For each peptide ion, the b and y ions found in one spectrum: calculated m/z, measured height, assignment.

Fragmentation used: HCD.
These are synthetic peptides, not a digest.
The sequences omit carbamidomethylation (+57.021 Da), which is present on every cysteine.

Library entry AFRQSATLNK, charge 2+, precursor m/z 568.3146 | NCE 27
147.113 49 y1
219.113 3 b2
261.156 81 y2
331.174 1 b6++
374.240 18 y3
375.214 9 b3
381.698 9 b7++
438.240 5 b8++
459.262 4 y8++
475.287 13 y4
495.262 8 b9++
503.272 5 b4
532.796 4 y9++
590.305 8 b5
633.357 10 y6
661.342 24 b6
761.415 7 y7
762.389 55 b7
875.473 100 b8
917.516 3 y8
989.516 60 b9

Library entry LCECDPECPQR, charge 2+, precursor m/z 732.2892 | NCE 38
175.119 10 y1
274.122 16 b2
393.682 3 y6++
400.230 21 y3
403.165 3 b3
560.261 21 y4
689.304 4 y5
786.356 100 y6
901.383 7 y7
1061.414 10 y8
1190.457 11 y9

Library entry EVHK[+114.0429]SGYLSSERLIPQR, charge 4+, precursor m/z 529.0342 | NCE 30
175.119 4 y1
200.619 1 y3++
229.118 1 b2
366.177 3 b3
391.753 2 y6++
400.230 11 y3
456.275 2 y7++
458.220 2 b7++
499.791 14 y8++
543.307 100 y9++
583.320 3 y14+++
599.849 64 y10++
626.398 1 y5
629.006 13 y15+++
662.029 5 y16+++
681.380 12 y11++
709.891 13 y12++
752.369 1 b6
753.407 12 y13++
874.476 1 y14++
915.432 2 b7

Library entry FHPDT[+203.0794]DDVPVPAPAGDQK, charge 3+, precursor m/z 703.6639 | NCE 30
147.113 2 y1
275.171 8 y2
285.135 23 b2
308.158 13 y6++
392.203 29 y8++
447.220 4 y4
490.264 2 y10++
518.257 2 y5
615.310 52 y6
686.347 9 y7
783.400 100 y8
882.468 4 y9
979.521 29 y10
1031.395 2 b7
1130.464 6 b8
1326.585 2 b10